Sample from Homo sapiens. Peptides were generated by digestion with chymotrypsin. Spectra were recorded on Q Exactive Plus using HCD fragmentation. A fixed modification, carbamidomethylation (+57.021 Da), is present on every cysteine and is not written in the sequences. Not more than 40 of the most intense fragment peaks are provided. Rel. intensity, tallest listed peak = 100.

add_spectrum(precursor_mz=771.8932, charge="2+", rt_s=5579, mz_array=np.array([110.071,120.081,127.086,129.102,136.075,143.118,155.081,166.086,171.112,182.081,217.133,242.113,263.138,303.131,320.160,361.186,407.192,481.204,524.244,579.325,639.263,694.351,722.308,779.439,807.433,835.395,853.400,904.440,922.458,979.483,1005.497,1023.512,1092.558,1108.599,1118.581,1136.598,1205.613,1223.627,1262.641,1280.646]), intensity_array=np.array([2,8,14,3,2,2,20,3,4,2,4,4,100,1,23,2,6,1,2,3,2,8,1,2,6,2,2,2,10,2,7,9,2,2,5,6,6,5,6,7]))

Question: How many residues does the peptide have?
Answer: It contains 15 residues.

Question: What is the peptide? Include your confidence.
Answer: VAIGTHDLDTLSGPF - 99%

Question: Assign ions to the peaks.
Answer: [(110.071, "H immonium"), (120.081, "F immonium"), (127.086, "GP-CO internal"), (143.118, "a2"), (155.081, "GP internal"), (166.086, "y1"), (171.112, "b2"), (242.113, "SGP internal"), (263.138, "y2"), (320.160, "y3"), (407.192, "y4"), (481.204, "HDLD internal"), (579.325, "b6"), (694.351, "b7"), (779.439, "a8"), (807.433, "b8"), (922.458, "b9"), (1005.497, "b10-H2O"), (1023.512, "b10"), (1108.599, "a11"), (1118.581, "b11-H2O"), (1136.598, "b11"), (1205.613, "b12-H2O"), (1223.627, "b12"), (1262.641, "b13-H2O"), (1280.646, "b13")]

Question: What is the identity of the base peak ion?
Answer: You are looking at y2 at m/z 263.138, which corresponds to the last 2 residues (PF), charge 1+.

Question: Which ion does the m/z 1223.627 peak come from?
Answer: m/z 1223.627 is due to b12, that is, the first 12 residues (VAIGTHDLDTLS), charge 1+.

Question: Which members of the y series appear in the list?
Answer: y1, y2, y3 and y4.